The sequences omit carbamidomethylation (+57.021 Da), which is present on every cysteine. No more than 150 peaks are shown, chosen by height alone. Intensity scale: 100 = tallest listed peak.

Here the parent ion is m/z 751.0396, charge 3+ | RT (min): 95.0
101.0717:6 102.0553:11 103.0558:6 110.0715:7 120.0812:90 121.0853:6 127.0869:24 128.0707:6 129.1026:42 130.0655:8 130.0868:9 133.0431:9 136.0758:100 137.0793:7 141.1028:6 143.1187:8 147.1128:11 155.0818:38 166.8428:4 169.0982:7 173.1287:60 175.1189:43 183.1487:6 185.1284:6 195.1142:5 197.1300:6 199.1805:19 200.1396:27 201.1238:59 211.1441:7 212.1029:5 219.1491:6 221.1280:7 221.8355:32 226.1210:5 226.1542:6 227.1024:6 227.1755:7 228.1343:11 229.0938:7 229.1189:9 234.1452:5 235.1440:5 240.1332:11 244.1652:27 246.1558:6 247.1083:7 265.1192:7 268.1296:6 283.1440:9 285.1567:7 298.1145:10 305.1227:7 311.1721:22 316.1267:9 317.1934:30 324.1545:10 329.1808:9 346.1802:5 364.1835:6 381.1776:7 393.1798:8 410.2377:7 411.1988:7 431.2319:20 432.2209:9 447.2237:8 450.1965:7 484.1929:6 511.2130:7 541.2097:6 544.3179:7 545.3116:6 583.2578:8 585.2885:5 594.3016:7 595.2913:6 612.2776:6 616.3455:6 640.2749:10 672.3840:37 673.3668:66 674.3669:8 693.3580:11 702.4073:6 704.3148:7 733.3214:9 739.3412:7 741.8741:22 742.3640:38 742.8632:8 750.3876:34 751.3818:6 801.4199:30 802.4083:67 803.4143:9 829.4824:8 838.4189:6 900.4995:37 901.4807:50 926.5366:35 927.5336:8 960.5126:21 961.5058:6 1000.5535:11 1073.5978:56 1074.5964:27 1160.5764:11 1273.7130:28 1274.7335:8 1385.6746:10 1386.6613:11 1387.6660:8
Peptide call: TVYTFVGPPECVVEGALN(+0.98)AAR
Assignment confidence: 0.99
Mass error: -0.9 ppm | Backbone bonds with an ion: 15 of 20 | Measured neutral mass: 2250.097 Da
Annotation: y1 +R at 175.12 | y2 +A at 246.16 | y3 +A at 317.19 | y4 +N(+0.98) at 432.22 | y5 +L at 545.31 | y6 +A at 616.35 | y7 +G at 673.37 | y8 +E at 802.41 | y9 +V at 901.48 | y10 +V at 1000.55 | y11 +C at 1160.58 | y13 +PE at 1386.66 | y14²⁺ +P at 742.36 | b2 +TV at 201.12 | b3 +Y at 364.18 | b3-H2O at 346.18 | b4-H2O at 447.22 | b5-H2O at 594.30 | b6-H2O at 693.36 | a2 at 173.13 | internal GP-CO at 127.09 | internal GP at 155.08 | internal AL at 185.13 | internal PP at 195.11 | internal PE at 227.10 | internal VE at 229.12 | internal YT-H2O at 247.11 | internal YT at 265.12 | internal PPE at 324.15 | internal GPPE at 381.18 | internal PPECV at 583.26 | imm. E at 102.06 | imm. F at 120.08 | imm. C(cam) at 133.04 | imm. Y at 136.08 | imm. F M+1 at 121.09 | imm. Y M+1 at 137.08 | y7 M+1 at 674.37 | y14²⁺ M+1 at 742.86 | y8 M+1 at 803.41 | y13 M+1 at 1387.67

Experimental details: Taxon: Homo sapiens. Peptides were produced with trypsin as the protease. MS2 fragmentation method: HCD.